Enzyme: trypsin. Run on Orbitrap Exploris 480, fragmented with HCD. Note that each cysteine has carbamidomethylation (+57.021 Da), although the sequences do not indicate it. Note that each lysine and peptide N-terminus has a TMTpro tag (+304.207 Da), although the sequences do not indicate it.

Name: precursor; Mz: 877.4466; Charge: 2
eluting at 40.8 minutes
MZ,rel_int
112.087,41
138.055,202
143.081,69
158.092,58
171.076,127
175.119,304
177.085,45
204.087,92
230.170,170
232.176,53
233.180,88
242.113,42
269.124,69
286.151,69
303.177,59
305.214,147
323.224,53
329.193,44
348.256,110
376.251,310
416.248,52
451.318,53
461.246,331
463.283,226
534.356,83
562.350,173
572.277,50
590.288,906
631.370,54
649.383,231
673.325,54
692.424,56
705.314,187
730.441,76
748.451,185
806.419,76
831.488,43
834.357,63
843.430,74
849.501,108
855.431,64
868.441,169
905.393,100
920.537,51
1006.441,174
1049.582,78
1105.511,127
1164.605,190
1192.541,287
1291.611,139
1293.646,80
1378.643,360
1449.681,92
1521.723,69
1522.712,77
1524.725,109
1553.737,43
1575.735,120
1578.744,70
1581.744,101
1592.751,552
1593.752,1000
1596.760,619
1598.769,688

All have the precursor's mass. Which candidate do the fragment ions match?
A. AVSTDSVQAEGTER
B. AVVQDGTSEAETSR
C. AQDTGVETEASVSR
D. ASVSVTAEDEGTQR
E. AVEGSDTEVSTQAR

Final answer: D, ASVSVTAEDEGTQR.

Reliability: 99%
Fragment annotation:
ion	m/z
y_1	175.119
y_2	303.177
y_4	461.246
y_5	590.288
y_6	705.314
y_7	834.357
y_8	905.393
y_9	1006.441
y_10	1105.511
y_11	1192.541
y_12	1291.611
y_13	1378.643
b_1	376.251
b_2	463.283
b_3	562.350
b_4	649.383
b_5	748.451
b_6	849.501
b_7	920.537
b_8	1049.582
b_9	1164.605
b_10	1293.646
y_1-NH3	158.092
y_2-NH3	286.151
y_5-H2O	572.277
b_4-H2O	631.370
b_5-H2O	730.441
b_6-H2O	831.488
a_1	348.256
a_3	534.356
precursor-H2O²⁺	868.441
immonium R-NH3	112.087
tag ion	305.214